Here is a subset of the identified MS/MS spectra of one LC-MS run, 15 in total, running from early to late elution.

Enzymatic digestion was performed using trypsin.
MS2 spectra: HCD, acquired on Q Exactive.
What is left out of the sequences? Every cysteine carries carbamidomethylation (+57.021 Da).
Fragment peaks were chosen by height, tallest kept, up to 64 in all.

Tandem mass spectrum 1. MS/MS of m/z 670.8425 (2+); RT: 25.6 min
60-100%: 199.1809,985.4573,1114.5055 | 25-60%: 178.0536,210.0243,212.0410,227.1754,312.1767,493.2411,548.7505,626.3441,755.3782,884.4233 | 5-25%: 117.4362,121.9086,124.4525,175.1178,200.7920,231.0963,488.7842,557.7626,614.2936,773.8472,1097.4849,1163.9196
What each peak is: 175.1178 = y1, 312.1767 = y2, 626.3441 = y5, 755.3782 = y6, 884.4233 = y7, 985.4573 = y8, 493.2411 = y8²⁺, 1114.5055 = y9, 557.7626 = y9²⁺, 614.2936 = y10²⁺, 227.1754 = b2, 1097.4849 = y9-NH3, 548.7505 = y9-H2O²⁺, 199.1809 = a2, 231.0963 = internal ET
Assignment: LLETEEGKEHR
Assignment confidence: very strong
Lower-ranked matches: none
Matched intensity: 74% | Cleavages seen: 8 of 10 | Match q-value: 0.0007

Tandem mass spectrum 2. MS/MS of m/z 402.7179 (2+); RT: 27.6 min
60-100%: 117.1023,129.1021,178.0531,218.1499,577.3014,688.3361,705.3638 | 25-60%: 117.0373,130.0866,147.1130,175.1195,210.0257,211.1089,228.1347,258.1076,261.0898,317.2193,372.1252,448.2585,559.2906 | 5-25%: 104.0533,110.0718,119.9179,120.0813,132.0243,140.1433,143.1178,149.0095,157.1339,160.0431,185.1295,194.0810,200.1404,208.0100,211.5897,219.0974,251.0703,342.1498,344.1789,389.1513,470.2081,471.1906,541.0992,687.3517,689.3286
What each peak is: 147.1130 = y1, 218.1499 = y2, 317.2193 = y3, 448.2585 = y4, 577.3014 = y5, 705.3638 = y6, 228.1347 = b2, 129.1021 = y1-H2O, 130.0866 = y1-NH3, 559.2906 = y5-H2O, 687.3517 = y6-H2O, 688.3361 = y6-NH3, 344.1789 = y6-H2O²⁺, 211.1089 = b2-NH3, 470.2081 = b4-H2O, 471.1906 = b4-NH3, 200.1404 = a2, 258.1076 = internal QE, 261.0898 = internal EM, 389.1513 = internal QEM, 104.0533 = imm(M)
Assignment: VQEMVAK
Assignment confidence: very strong
Lower-ranked matches: none
Matched intensity: 60% | Cleavages seen: 6 of 6 | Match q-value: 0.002

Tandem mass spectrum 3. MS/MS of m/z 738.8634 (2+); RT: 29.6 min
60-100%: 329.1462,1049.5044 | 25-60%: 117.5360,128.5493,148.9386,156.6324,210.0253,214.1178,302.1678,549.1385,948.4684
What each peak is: 948.4684 = y8, 1049.5044 = y9, 214.1178 = b2, 329.1462 = b3
Assignment: VNDVTTTNQVEEK
Assignment confidence: strong
Lower-ranked matches: none
Matched intensity: 58% | Cleavages seen: 4 of 12 | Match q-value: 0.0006

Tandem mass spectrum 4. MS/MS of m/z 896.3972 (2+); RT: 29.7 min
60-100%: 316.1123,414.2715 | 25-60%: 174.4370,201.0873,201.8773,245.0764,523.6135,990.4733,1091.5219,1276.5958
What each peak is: 414.2715 = y4, 990.4733 = y10, 1091.5219 = y11, 1276.5958 = y13, 201.0873 = b2, 316.1123 = b3, 245.0764 = internal ED
Assignment: AEDEAGQTGDSDTTPAVK
Assignment confidence: strong
Lower-ranked matches: none
Matched intensity: 83% | Cleavages seen: 6 of 17 | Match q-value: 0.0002

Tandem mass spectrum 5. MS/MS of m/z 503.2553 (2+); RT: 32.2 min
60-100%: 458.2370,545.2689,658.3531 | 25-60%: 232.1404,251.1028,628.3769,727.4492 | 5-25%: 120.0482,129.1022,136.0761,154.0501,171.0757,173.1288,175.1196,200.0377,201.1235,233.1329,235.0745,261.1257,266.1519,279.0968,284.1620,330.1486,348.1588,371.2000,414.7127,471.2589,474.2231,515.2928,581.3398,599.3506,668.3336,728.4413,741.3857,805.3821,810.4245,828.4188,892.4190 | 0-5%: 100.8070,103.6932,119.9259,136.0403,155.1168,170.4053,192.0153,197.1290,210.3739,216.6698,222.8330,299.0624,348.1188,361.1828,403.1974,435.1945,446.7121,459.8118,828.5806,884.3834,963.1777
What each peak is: 175.1196 = y1, 232.1404 = y2, 361.1828 = y3, 458.2370 = y4, 545.2689 = y5, 658.3531 = y6, 805.3821 = y7, 403.1974 = y7²⁺, 892.4190 = y8, 446.7121 = y8²⁺, 201.1235 = b2, 348.1588 = b3, 741.3857 = y7-CH4SO, 371.2000 = y7-CH4SO²⁺, 828.4188 = y8-CH4SO, 414.7127 = y8-CH4SO²⁺, 284.1620 = b3-CH4SO, 330.1486 = b3-H2O, 173.1288 = a2, 471.2589 = precursor-CH4SO²⁺, 233.1329 = internal M[+15.9949]L-CO, 235.0745 = internal SM[+15.9949], 261.1257 = internal M[+15.9949]L
Assignment: LSM[+15.9949]LSPEGR
Assignment confidence: very strong
Lower-ranked matches: none
Matched intensity: 61% | Cleavages seen: 8 of 8 | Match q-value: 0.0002

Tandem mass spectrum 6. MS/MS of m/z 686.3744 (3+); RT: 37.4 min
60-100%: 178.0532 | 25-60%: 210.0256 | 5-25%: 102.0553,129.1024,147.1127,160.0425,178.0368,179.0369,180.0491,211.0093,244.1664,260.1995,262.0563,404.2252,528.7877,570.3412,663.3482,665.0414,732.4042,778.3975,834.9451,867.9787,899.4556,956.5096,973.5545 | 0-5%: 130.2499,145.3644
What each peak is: 147.1127 = y1, 260.1995 = y2, 732.4042 = y6, 973.5545 = y8, 570.3412 = b5, 663.3482 = b12²⁺, 778.3975 = b14²⁺, 834.9451 = b15²⁺, 899.4556 = b16²⁺, 129.1024 = y1-H2O, 665.0414 = precursor-CH4SO³⁺, 102.0553 = imm(E)
Assignment: VRGEKPGM[+15.9949]NVQLTEIEIK
Assignment confidence: strong
Lower-ranked matches: none
Matched intensity: 33% | Cleavages seen: 7 of 17 | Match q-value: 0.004

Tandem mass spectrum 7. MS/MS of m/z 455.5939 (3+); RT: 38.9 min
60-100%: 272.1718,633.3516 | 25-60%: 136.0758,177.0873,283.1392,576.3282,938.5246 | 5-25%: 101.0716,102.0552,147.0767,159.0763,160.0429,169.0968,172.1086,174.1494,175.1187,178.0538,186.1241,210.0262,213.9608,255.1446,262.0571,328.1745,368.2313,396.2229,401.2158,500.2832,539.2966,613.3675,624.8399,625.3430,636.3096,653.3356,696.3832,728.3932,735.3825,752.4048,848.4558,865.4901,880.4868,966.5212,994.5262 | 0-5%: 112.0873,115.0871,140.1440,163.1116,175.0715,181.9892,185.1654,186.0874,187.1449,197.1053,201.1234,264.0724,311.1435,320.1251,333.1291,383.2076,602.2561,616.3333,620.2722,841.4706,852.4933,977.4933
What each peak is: 175.1187 = y1, 272.1718 = y2, 401.2158 = y3, 500.2832 = y4, 613.3675 = y5, 728.3932 = y6, 841.4706 = y7, 938.5246 = y8, 576.3282 = y10²⁺, 633.3516 = y11²⁺, 752.4048 = b7, 865.4901 = b8, 255.1446 = y2-NH3, 383.2076 = y3-H2O, 624.8399 = y11-NH3²⁺, 735.3825 = b7-NH3, 848.4558 = b8-NH3, 186.1241 = a2, 328.1745 = internal NGR, 102.0552 = imm(E), 112.0873 = imm(R-NH3), 625.3430 = y11-NH3²⁺ isotope
Assignment: VNGRPLDLVEPR
Assignment confidence: very strong
Lower-ranked matches: none
Matched intensity: 55% | Cleavages seen: 10 of 11 | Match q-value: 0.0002

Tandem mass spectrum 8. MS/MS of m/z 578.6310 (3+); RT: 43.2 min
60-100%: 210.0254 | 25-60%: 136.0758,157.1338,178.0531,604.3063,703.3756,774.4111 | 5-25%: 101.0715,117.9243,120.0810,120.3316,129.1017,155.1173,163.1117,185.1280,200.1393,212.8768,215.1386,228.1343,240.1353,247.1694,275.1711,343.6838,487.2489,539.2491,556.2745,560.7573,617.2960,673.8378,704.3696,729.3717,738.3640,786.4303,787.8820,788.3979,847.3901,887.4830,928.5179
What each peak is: 275.1711 = y2, 604.3063 = y5, 703.3756 = y6, 774.4111 = y7, 887.4830 = y8, 185.1280 = b2, 556.2745 = b6, 847.3901 = b8, 129.1017 = y1-H2O, 343.6838 = y6-NH3²⁺, 673.8378 = y12-NH3²⁺, 539.2491 = b6-NH3, 157.1338 = a2, 101.0715 = imm(Q), 136.0758 = imm(Y)
Assignment: ALADNAYQIAVSNQQK
Assignment confidence: strong
Lower-ranked matches: none
Matched intensity: 44% | Cleavages seen: 7 of 15 | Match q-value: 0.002

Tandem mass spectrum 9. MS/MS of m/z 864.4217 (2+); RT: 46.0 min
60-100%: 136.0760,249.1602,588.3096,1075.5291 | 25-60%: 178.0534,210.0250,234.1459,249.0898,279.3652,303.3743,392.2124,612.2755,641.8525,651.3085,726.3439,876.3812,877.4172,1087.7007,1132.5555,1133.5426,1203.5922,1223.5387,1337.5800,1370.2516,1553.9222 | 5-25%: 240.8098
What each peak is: 234.1459 = y2, 392.2124 = y4, 651.3085 = y6, 1075.5291 = y10, 1132.5555 = y11, 1203.5922 = y12, 726.3439 = y14²⁺, 249.1602 = a2, 249.0898 = internal TM[+15.9949], 136.0760 = imm(Y)
Assignment: YITM[+15.9949]AGPDVLCVSASK
Assignment confidence: strong
Lower-ranked matches: none
Matched intensity: 45% | Cleavages seen: 7 of 15 | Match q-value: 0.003

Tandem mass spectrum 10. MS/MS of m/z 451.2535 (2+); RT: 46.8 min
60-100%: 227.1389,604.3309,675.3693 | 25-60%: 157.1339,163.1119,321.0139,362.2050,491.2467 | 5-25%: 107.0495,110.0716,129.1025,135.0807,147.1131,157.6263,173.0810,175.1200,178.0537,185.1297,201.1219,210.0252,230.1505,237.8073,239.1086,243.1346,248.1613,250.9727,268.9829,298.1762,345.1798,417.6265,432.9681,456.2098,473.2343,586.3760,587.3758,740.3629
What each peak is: 147.1131 = y1, 248.1613 = y2, 362.2050 = y3, 491.2467 = y4, 604.3309 = y5, 675.3693 = y6, 227.1389 = b2, 298.1762 = b3, 129.1025 = y1-H2O, 230.1505 = y2-H2O, 345.1798 = y3-NH3, 473.2343 = y4-H2O, 157.1339 = internal LA-CO, 185.1297 = internal LA, 243.1346 = internal IE
Assignment: [+42.0106]-ALAIENTK
Assignment confidence: very strong
Lower-ranked matches: none
Matched intensity: 63% | Cleavages seen: 6 of 7 | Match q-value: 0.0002

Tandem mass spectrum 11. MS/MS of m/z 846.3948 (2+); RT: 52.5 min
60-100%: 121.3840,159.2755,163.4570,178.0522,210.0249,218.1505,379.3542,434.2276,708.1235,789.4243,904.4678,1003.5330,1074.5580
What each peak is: 218.1505 = y2, 434.2276 = y4, 789.4243 = y7, 904.4678 = y8, 1003.5330 = y9, 1074.5580 = y10
Assignment: EEACQAVDEILTDAK
Assignment confidence: strong
Lower-ranked matches: none
Matched intensity: 49% | Cleavages seen: 6 of 14 | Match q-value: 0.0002

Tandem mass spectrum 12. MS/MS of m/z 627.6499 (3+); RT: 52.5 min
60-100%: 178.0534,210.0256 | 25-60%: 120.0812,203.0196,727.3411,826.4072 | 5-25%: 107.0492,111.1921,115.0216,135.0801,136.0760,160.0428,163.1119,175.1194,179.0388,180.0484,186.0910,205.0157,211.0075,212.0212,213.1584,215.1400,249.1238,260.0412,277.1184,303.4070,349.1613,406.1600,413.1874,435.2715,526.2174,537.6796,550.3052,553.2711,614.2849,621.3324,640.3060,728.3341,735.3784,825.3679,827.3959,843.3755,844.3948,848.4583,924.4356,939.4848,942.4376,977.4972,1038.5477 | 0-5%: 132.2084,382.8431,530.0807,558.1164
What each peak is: 175.1194 = y1, 553.2711 = y5, 640.3060 = y6, 727.3411 = y7, 826.4072 = y8, 939.4848 = y9, 1038.5477 = y10, 614.2849 = b6, 843.3755 = b8, 942.4376 = b9, 526.2174 = b5-NH3, 825.3679 = b8-H2O, 924.4356 = b9-H2O, 136.0760 = imm(Y)
Assignment: QADDLATQVLVSSGYASR
Assignment confidence: strong
Lower-ranked matches: none
Matched intensity: 28% | Cleavages seen: 8 of 17 | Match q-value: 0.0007
Further peaks fit a co-eluting peptide: FEELNADLFR [z=2] - 277.1184 = b2, 406.1600 = b3, 435.2715 = y3, 621.3324 = y5, 735.3784 = y6, 848.4583 = y7

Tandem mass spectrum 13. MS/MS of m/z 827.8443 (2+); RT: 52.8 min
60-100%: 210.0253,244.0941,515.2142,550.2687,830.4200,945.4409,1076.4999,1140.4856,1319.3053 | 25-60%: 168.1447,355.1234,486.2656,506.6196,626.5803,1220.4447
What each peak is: 550.2687 = y4, 1140.4856 = y9, 515.2142 = b4, 1220.4447 = b10, 486.2656 = y4-CH4SO, 830.4200 = y7-CH4SO, 945.4409 = y8-CH4SO
Assignment: [+42.0106]-TDQQMDCALDLM[+15.9949]R
Assignment confidence: strong
Lower-ranked matches: none
Matched intensity: 49% | Cleavages seen: 3 of 12 | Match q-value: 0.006

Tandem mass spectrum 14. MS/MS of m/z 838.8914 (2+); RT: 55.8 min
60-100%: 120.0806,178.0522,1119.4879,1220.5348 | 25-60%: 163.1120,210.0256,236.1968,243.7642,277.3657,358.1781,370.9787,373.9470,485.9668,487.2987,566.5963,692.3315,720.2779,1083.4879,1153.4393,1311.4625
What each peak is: 487.2987 = y4, 1119.4879 = y10, 1220.5348 = y11, 358.1781 = b3, 120.0806 = imm(F)
Assignment: [-17.0265]-QVFVTGDTDDEQLAR
Assignment confidence: strong
Lower-ranked matches: none
Matched intensity: 38% | Cleavages seen: 4 of 14 | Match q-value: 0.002

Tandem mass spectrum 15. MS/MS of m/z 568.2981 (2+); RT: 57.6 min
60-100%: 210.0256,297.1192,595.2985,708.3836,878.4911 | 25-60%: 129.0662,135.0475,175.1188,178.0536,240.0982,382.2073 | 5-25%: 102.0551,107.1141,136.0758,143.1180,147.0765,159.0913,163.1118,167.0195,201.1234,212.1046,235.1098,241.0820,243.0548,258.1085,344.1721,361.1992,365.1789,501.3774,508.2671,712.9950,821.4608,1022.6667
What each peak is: 175.1188 = y1, 361.1992 = y2, 508.2671 = y3, 595.2985 = y4, 708.3836 = y5, 821.4608 = y6, 878.4911 = y7, 258.1085 = b2, 344.1721 = y2-NH3, 240.0982 = b2-H2O, 241.0820 = b2-NH3, 297.1192 = b3-H2O, 102.0551 = a1, 201.1234 = internal LS, 235.1098 = internal SF, 159.0913 = imm(W)
Assignment: EQGLLSFWR
Assignment confidence: very strong
Lower-ranked matches: none
Matched intensity: 63% | Cleavages seen: 7 of 8 | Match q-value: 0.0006